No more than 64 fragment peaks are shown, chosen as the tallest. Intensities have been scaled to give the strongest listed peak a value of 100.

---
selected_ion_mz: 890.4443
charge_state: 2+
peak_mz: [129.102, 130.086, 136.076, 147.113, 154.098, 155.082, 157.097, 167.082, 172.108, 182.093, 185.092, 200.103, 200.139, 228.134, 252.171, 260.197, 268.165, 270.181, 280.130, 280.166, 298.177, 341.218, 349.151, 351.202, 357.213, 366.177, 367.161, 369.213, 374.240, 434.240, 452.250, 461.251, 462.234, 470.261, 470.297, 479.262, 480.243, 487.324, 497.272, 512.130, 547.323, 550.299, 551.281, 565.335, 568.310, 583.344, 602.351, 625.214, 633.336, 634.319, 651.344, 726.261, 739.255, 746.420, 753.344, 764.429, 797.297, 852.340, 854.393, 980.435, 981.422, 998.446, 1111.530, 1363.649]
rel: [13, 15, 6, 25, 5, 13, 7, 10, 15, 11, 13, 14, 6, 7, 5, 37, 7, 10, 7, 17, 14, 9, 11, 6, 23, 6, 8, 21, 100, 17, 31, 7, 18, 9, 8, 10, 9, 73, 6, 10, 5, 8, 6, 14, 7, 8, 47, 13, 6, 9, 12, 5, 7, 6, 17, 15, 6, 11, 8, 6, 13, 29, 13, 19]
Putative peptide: QAPSIATIGSTC(+47.98)DLNLK (probable)
Chemical formula: C73H126N20O29S; Theoretical neutral mass: 1778.8720 Da; Intensity explained: 73%; Residues the ladder does not order: Q1-A2, P3-I5, G9-S10
Fragment matches: {"y1-H2O": 129.10, "y1-NH3": 130.09, "y1": 147.11, "internal-PS-CO": 157.10, "internal-PS-H2O": 167.08, "a2": 172.11, "b2-H2O": 182.09, "internal-PS": 185.09, "b2": 200.10, "internal-LN-CO": 200.14, "internal-LN": 228.13, "y2": 260.20, "b3-NH3": 280.13, "internal-PSI-H2O": 280.17, "internal-PSI": 298.18, "internal-LNL": 341.22, "y3-NH3": 357.21, "b4-H2O": 366.18, "b4-NH3": 367.16, "internal-APSI": 369.21, "y3": 374.24, "internal-PSIAT": 470.26, "y4-NH3": 470.30, "b5-H2O": 479.26, "b5-NH3": 480.24, "y4": 487.32, "b5": 497.27, "b6-H2O": 550.30, "b6-NH3": 551.28, "b6": 568.31, "internal-PSIATI": 583.34, "y5": 602.35, "b7-H2O": 651.34, "y6": 753.34, "b8-H2O": 764.43, "y7": 854.39, "y9-H2O": 980.44, "y9-NH3": 981.42, "y9": 998.45, "y10": 1111.53}

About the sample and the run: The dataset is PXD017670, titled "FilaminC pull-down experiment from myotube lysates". Species listed for the study: Homo sapiens and Mus musculus. Protease for the digest: trypsin. Spectrometer: Q Exactive. The peak lists were processed by MaxQuant, which moves fragments of known charge to their 1+ m/z.